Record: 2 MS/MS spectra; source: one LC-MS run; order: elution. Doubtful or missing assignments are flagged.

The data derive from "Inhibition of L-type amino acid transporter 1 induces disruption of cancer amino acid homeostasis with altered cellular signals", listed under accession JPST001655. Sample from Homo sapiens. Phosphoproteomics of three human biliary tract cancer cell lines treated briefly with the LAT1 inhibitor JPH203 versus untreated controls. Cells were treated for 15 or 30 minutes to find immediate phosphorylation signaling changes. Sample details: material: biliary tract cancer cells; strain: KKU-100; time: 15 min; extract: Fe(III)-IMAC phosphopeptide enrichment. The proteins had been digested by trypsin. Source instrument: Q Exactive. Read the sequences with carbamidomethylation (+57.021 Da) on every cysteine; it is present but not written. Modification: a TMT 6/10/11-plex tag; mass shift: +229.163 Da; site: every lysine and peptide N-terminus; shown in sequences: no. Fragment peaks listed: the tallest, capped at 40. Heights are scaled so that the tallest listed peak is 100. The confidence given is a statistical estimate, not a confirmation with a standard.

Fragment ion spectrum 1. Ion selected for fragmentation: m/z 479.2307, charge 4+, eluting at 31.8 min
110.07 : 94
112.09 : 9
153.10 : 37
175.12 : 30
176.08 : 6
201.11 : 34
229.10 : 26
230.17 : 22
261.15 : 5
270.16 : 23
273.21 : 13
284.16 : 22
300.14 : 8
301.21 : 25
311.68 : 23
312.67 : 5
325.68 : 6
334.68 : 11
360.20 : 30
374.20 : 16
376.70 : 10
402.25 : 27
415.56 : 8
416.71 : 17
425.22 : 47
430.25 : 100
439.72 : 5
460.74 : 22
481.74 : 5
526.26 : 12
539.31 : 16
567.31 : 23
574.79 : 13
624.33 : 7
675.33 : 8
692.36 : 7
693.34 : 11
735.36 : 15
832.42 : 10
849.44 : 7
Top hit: AEHTPMAPGGS[+79.9663]THRR, 60%; or AEHTPMAPGGST[+79.9663]HRR, 40%
Localization is not certain.
Fragment annotation, taking the likeliest candidate:
* 110.07 = Imm-H
* 112.09 = Imm-R-NH3
* 175.12 = y1
* 201.11 = internal-PM-CO
* 229.10 = internal-PM
* 230.17 = intact tag
* 273.21 = a1
* 284.16 = b3++
* 300.14 = internal-PMA
* 301.21 = b1
* 325.68 = b4-H2O++
* 334.68 = b4++
* 374.20 = b5-H2O++
* 376.70 = y7-H3PO4++
* 402.25 = a2
* 425.22 = y8-H3PO4++
* 430.25 = b2
* 439.72 = b6-H2O++
* 460.74 = y9-H3PO4++
* 526.26 = y10-H3PO4++
* 539.31 = a3
* 567.31 = b3
* 574.79 = y11-H3PO4++
* 849.44 = y8-H3PO4

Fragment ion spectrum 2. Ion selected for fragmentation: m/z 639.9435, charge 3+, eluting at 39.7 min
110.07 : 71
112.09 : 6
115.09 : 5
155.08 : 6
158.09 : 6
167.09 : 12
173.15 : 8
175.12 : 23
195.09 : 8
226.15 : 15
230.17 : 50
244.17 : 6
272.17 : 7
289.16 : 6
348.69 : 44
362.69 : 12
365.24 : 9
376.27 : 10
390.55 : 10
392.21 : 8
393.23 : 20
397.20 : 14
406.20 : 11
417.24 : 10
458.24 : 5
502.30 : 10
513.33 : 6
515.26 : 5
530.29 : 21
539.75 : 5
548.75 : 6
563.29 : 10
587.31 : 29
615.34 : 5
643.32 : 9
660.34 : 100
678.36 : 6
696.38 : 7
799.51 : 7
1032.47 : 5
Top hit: YHGHSM[+15.9949]SDPGVS[+79.9663]YR, 80%; or YHGHSM[+15.9949]S[+79.9663]DPGVSYR, 15%
Localization is not certain.
Fragment annotation, taking the likeliest candidate:
* 110.07 = Imm-H
* 112.09 = Imm-R-NH3
* 155.08 = internal-PG
* 158.09 = y1-NH3
* 167.09 = internal-HG-CO
* 175.12 = y1
* 195.09 = internal-HG
* 230.17 = intact tag
* 362.69 = b4++
* 365.24 = a1
* 393.23 = b1
* 397.20 = b5-H2O++
* 406.20 = b5++
* 502.30 = a2
* 530.29 = b2
* 563.29 = y5-H3PO4
* 587.31 = b3
* 660.34 = y6-H3PO4